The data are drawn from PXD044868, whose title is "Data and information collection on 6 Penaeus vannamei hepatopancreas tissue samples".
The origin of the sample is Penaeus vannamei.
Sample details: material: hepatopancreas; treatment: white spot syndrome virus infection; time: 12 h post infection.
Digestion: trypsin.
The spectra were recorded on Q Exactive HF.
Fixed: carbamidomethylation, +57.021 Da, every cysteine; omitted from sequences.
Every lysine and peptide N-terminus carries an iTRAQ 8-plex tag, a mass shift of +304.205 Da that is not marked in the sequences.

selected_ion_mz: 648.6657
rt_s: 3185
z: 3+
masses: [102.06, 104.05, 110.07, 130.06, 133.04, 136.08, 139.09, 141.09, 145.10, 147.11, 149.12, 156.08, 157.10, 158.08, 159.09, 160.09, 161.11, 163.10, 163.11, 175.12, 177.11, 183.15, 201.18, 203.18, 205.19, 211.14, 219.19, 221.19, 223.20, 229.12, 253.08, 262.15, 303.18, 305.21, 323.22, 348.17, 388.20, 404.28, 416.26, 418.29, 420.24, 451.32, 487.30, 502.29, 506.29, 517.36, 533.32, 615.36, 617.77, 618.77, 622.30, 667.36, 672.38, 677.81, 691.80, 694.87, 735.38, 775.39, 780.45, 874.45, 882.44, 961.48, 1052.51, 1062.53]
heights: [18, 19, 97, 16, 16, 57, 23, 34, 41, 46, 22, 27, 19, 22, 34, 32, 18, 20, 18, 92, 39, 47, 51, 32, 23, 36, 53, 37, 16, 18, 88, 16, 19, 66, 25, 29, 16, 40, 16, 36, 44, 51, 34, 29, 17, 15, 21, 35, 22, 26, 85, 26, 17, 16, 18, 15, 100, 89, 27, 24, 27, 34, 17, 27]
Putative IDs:
* N[Deamidated]SDLFTSVCQALQR (prob. 98%)
Mods: deamidation on N1
Calculated mass: 1942.9725 Da
Intensity explained: 31%
Cleavages seen: 12 of 13
Protein: Pyrroline-5-carboxylate synthetase (C7M84_005978, A0A3R7SUC6)
Protein positions: 683-696
Taxon: Penaeus vannamei
Order not shown by the fragments: S2-D3
Labelled peaks: 175.12 [y1], 303.18 [y2], 416.26 [y3], 487.30 [y4], 615.36 [y5], 775.39 [y6], 388.20 [y6^2], 874.45 [y7], 961.48 [y8], 1062.53 [y9], 420.24 [b1], 622.30 [b3], 735.38 [b4], 882.44 [b5], 1052.51 [b7-H2O], 133.04 [imm(C(cam))]